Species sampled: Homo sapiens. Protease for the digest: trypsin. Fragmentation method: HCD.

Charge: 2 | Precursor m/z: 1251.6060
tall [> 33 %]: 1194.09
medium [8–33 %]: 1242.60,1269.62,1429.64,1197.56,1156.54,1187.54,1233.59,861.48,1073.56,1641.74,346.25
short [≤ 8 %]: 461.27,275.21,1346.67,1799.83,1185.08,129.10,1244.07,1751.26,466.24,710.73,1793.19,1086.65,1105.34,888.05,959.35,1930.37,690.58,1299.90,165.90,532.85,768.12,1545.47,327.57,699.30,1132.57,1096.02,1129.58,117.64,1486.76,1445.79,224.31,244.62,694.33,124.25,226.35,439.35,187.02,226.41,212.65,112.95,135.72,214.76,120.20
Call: DPVQC[Carbamidomethyl]SRDVVIC[Carbamidomethyl]PDASLEDAKK
Certainty: probable
Modifications: carbamidomethylation on C5 and carbamidomethylation on C12; Error: +3.4 ppm; Intensity explained: 63%; Bond coverage: 10 of 21; From protein: Parkinson disease protein 7 (PARK7, Q99497); Neutral mass: 2501.197 Da; Residues the ladder does not order: P2-V3, Q4-V10, P13-D14, A15-S16, L17-E18
Marked peaks: y21 2+ at 1194.09 | prec-H2O 2+ at 1242.60 | b11 at 1269.62 | b12 at 1429.64 | b10 at 1156.54 | y11 at 1233.59 | y8 at 861.48 | y10 at 1073.56 | b14 at 1641.74 | y3 at 346.25 | y4 at 461.27 | y2 at 275.21 | y12 at 1346.67 | b16 at 1799.83 | y21-H2O 2+ at 1185.08 | y1-H2O at 129.10 | y19 2+ at 1096.02